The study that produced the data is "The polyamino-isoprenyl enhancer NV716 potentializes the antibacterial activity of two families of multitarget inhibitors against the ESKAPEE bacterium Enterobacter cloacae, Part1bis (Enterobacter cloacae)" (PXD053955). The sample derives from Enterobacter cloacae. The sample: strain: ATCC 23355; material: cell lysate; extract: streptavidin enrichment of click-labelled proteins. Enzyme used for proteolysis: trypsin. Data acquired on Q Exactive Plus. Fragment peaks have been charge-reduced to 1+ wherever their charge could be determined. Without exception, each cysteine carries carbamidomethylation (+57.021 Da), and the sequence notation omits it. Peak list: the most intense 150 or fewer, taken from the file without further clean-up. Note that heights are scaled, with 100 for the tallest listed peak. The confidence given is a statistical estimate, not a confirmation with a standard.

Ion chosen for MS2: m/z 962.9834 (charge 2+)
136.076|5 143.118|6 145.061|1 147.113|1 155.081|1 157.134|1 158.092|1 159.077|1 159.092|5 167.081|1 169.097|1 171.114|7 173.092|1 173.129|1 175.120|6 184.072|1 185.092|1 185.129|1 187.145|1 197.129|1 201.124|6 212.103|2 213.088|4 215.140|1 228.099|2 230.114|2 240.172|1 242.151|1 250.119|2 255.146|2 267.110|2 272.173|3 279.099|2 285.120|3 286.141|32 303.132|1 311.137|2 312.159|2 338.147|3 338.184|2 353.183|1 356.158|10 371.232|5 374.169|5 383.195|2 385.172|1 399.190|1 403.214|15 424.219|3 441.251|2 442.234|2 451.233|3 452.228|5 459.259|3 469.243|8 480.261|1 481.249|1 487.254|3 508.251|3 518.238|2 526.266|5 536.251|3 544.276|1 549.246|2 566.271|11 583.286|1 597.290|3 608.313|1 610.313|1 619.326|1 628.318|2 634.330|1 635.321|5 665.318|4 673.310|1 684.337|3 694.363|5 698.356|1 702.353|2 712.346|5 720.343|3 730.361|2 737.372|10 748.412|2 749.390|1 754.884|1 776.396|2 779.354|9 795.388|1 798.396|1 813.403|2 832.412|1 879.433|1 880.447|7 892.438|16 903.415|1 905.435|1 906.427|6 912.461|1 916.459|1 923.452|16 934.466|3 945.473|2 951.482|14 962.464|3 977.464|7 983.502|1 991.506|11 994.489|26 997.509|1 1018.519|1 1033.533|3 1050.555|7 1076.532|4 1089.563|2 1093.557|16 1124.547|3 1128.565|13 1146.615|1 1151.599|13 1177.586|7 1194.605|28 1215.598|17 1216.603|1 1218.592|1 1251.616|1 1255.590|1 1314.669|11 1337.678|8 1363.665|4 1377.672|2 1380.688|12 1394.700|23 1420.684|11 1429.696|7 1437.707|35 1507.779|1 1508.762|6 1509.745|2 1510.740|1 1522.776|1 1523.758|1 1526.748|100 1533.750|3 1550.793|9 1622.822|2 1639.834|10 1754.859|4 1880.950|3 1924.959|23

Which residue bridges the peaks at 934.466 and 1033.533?
Gap: 99.067 | Match: valine (V) | Residue mass: 99.068

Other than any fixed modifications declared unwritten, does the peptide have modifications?
None to report.

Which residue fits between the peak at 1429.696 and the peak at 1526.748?
That is a gap of 97.052, so it matches proline (P) (residue mass 97.053).

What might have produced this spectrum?
GIDIPDVSHVINFDMPR [0.99]

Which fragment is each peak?
y1 175.120 | y2 272.173 | y3 403.214 | y4 518.238 | y6 779.354 | y7 892.438 | y8 991.506 | y9 1128.565 | y10 1215.598 | y11 1314.669 | y12 1429.696 | y13 1526.748 | y14 1639.834 | y15 1754.859 | b2 171.114 | b3 286.141 | b9 934.466 | b10 1033.533 | b11 1146.615 | y1-NH3 158.092 | y2-NH3 255.146 | y8-H2O^2 487.254 | b9-H2O 916.459 | a2 143.118 | p 1924.959 | internal PDV 312.159 | internal PDVS 399.190 | internal PDVSH 536.251 | internal PDVSHV 635.321 | y10 isotope 1216.603

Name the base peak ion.
Peak at m/z 1526.748, assigned y13: the last 13 residues (PDVSHVINFDMPR), charge 1+.

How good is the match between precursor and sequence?
The deviation from the calculated m/z of 962.9829 is +0.5 ppm.

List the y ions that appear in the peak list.
y1, y2, y3, y4, y6, y7, y8, y9, y10, y11, y12, y13, y14 and y15.